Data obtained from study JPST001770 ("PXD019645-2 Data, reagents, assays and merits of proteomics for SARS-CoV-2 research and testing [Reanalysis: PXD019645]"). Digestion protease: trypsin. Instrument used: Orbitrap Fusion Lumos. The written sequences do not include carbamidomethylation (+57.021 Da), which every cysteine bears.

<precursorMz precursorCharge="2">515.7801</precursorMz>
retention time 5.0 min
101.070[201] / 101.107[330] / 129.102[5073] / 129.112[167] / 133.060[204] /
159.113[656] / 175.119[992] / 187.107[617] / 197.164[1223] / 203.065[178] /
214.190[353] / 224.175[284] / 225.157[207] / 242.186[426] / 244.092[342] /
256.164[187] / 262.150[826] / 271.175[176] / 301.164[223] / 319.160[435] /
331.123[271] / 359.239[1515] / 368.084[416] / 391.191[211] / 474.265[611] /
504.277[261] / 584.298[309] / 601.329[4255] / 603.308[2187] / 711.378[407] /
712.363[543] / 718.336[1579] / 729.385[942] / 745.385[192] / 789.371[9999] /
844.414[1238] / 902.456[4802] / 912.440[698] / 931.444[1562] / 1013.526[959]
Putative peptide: KIADEDALR
Confidence: 99%
Calculated mass: 1029.5455 Da; Precursor error: +0.2 ppm; Share of listed intensity explained: 51%; Cleavages seen: 7 of 8; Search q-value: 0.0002
Fragment assignments: 789.37 [y(7)] | 902.46 [y(8)] | 603.31 [y(5)] | 718.34 [y(6)] | 359.24 [y(3)] | 175.12 [y(1)] | 474.27 [y(4)] | 242.19 [b(2)] | 214.19 [a(2)] | 101.11 [a(1)] | 224.18 [b(2)-H2O] | 225.16 [b(2)-NH3] | 271.18 [y(2)-NH3] | 129.11 [immonium R]